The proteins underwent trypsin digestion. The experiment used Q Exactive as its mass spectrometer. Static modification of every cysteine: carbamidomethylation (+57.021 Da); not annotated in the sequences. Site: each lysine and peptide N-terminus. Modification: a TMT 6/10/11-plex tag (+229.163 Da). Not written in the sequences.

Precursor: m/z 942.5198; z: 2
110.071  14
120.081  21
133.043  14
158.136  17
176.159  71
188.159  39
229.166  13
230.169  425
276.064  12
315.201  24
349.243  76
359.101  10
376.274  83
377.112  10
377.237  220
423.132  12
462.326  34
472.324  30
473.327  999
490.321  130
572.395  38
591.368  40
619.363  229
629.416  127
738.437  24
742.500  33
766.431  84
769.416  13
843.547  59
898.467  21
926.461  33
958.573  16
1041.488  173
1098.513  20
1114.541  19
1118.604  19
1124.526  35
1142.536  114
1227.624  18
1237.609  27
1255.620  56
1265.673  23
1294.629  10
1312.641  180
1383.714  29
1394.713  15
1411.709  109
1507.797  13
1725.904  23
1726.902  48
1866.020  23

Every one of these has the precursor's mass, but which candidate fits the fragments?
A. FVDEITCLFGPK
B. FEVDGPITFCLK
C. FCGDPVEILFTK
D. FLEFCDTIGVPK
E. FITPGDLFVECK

It is D, FLEFCDTIGVPK. Matched b and y ions: 5 for A, 3 for B, 3 for C, 21 for D and 6 for E.

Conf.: high
Ions assigned:
376.274	y1
473.327	y2
572.395	y3
629.416	y4
742.500	y5
843.547	y6
958.573	y7
1118.604	y8
1265.673	y9
1394.713	y10
1507.797	y11
377.237	b1
490.321	b2
619.363	b3
766.431	b4
926.461	b5
1041.488	b6
1142.536	b7
1255.620	b8
1312.641	b9
1411.709	b10
1124.526	b7-18
1237.609	b8-18
1294.629	b9-18
349.243	a1
462.326	a2
591.368	a3
738.437	a4
898.467	a5
1114.541	a7
1227.624	a8
1383.714	a10
276.064	int CD
359.101	int CDT-18
377.112	int CDT
423.132	int FCD
120.081	immonium F
133.043	immonium C(cam)
230.169	tag ion